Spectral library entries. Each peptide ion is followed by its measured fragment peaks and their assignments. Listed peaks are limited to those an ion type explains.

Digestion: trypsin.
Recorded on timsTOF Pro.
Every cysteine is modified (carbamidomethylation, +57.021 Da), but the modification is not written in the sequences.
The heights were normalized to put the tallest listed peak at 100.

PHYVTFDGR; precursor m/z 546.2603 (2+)
235.113 10 b2
273.133 7 HY-CO internal
301.125 5 HY internal
364.149 6 TFD internal
398.176 14 b3
400.195 4 HYV internal
494.239 3 y4
497.243 7 b4
497.735 27 y8²⁺
537.250 6 precursor-H2O²⁺
595.278 19 y5
694.344 55 y6
840.392 4 y7-NH3
857.405 100 y7
994.466 16 y8
Reliability: almost certain, 99%

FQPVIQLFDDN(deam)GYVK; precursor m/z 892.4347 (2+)
259.104 5 b2-NH3
276.131 21 b2
373.181 7 b3
438.265 5 QPVI internal
551.345 5 PVIQL internal
581.286 5 y5
696.311 20 y6
696.365 5 b6-NH3
698.420 5 PVIQLF internal
713.390 9 b6
754.878 87 y13²⁺
755.382 100 y13²⁺ isotope
811.337 12 y7
958.406 36 y8
1199.544 19 y10
1312.625 16 y11
1508.749 18 y13
Reliability: highly likely, 95%